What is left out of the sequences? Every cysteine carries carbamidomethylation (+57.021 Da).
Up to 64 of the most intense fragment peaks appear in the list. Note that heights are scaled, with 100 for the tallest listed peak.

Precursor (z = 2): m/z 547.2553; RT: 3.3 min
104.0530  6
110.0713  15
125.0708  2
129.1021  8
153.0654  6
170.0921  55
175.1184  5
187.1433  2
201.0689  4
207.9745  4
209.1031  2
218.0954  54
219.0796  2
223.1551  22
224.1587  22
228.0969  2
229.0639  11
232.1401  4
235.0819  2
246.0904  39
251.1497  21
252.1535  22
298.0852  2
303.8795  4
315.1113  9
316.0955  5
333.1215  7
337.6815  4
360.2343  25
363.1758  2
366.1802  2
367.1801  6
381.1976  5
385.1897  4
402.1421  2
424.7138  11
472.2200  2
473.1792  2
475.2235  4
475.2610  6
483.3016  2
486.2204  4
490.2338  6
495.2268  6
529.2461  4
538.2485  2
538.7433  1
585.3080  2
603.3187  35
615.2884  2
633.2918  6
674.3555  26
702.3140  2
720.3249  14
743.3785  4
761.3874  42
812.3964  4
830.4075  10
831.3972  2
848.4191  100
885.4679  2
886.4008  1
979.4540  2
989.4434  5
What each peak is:
| m/z | ion |
|---|---|
| 360.2343 | y3 +GRK |
| 475.2610 | y4 +D |
| 603.3187 | y6 +GA |
| 674.3555 | y7 +A |
| 337.6815 | y7(2+) |
| 761.3874 | y8 +S |
| 381.1976 | y8(2+) |
| 848.4191 | y9 +S |
| 424.7138 | y9(2+) |
| 979.4540 | y10 +M |
| 490.2338 | y10(2+) |
| 246.0904 | b2 +NM |
| 333.1215 | b3 +S |
| 129.1021 | y1-18 |
| 585.3080 | y6-18 |
| 743.3785 | y8-18 |
| 830.4075 | y9-18 |
| 831.3972 | y9-17 |
| 229.0639 | b2-17 |
| 315.1113 | b3-18 |
| 316.0955 | b3-17 |
| 402.1421 | b4-18 |
| 473.1792 | b5-18 |
| 218.0954 | a2 |
| 538.2485 | precursor-18(2+) |
| 538.7433 | precursor-17(2+) |
| 201.0689 | internal-MS-18 |
| 219.0796 | internal-MS |
| 104.0530 | M immonium |
Candidate: NMSSAGADGRK, probability 99%
Chemical formula: C41H72N16O17S; Calculated mass: 1092.4982 Da; Precursor mass error: -2.0 ppm; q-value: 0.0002; Protein match: Plakophilin-2 (PKP2, Q99959); Observed mass: 1092.496 Da; Residues the ladder does not order: G6-A7, G9-K11

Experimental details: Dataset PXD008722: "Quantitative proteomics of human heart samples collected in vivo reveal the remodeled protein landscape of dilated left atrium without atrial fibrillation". The specimen is from Homo sapiens. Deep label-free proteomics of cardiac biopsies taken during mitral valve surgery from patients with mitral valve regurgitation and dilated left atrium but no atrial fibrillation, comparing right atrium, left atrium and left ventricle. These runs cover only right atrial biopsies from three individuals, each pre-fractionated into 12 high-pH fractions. Conditions of this sample: material: right atrium biopsy; clinical group: mitral valve regurgitation; fraction: 3. Protease for the digest: trypsin. Acquisition details: instrument Q Exactive, fragmentation HCD.